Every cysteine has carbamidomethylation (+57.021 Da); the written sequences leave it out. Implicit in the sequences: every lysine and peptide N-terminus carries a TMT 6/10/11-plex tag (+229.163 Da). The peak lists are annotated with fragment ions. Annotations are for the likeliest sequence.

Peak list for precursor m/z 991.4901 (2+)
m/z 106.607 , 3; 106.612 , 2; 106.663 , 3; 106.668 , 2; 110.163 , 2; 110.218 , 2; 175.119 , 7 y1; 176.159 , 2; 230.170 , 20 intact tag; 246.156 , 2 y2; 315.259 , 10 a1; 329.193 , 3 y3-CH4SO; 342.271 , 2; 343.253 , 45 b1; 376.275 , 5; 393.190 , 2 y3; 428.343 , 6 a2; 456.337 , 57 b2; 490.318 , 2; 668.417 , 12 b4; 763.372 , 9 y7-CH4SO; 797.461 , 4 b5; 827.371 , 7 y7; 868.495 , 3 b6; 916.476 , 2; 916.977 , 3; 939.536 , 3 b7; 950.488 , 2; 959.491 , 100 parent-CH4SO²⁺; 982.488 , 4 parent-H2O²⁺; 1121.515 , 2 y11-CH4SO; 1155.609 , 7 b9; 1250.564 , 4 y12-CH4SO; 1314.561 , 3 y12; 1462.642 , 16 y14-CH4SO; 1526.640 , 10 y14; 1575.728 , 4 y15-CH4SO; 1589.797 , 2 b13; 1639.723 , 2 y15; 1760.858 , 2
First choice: LLPDEAATDSFAEM(ox)AR
Certainty: confident
Mods: oxidation on M14; Formula: C82[13C]4H137N20[15N]O30S; Precursor error: -0.5 ppm; Explained intensity: 91%; Backbone bonds with an ion: 10 of 15; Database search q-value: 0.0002; Observed mass: 1980.966 Da

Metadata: The origin of the sample is Oceanidesulfovibrio marinus. Recorded for this sample: run type: fraction series; strain: CS1; material: cells. Cleaved with trypsin. MS instrument: Q Exactive Plus | fragmentation: HCD.